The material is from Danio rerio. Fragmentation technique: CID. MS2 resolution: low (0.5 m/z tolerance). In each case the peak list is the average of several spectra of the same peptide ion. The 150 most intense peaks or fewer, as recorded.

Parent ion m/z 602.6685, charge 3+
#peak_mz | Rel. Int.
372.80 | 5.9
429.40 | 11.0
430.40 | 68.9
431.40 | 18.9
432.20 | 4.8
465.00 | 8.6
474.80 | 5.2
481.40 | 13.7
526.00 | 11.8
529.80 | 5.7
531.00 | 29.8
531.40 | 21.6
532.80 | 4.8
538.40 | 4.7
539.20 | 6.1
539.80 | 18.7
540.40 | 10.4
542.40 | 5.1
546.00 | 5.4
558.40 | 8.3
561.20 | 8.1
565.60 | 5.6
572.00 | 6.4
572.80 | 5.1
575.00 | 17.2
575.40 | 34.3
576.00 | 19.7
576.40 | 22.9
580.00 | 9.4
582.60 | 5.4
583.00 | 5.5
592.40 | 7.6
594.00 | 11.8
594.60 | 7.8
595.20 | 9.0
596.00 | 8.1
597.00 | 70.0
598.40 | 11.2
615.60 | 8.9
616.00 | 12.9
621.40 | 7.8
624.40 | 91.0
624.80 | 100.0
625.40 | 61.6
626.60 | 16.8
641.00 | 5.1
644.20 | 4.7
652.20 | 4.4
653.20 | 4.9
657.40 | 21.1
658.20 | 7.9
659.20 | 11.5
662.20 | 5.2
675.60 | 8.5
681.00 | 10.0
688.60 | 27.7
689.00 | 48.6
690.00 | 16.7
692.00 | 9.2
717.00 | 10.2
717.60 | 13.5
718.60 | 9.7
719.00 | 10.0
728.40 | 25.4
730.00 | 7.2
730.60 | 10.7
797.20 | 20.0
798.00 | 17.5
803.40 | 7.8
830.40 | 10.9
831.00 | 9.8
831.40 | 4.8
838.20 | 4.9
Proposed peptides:
* RVIQYFATVAVQGPEK (0.99)
Modifications: none
Explained peaks: [(430.40, "y(4)"), (431.40, "y(4) M+1"), (465.00, "y(9)++"), (539.80, "b(9)++"), (558.40, "y(5)"), (575.40, "b(10)++"), (597.00, "prec-H2O+++"), (624.80, "b(11)++"), (657.40, "y(6)"), (689.00, "b(12)++"), (717.60, "b(13)++"), (728.40, "y(7)"), (830.40, "b(15)++")]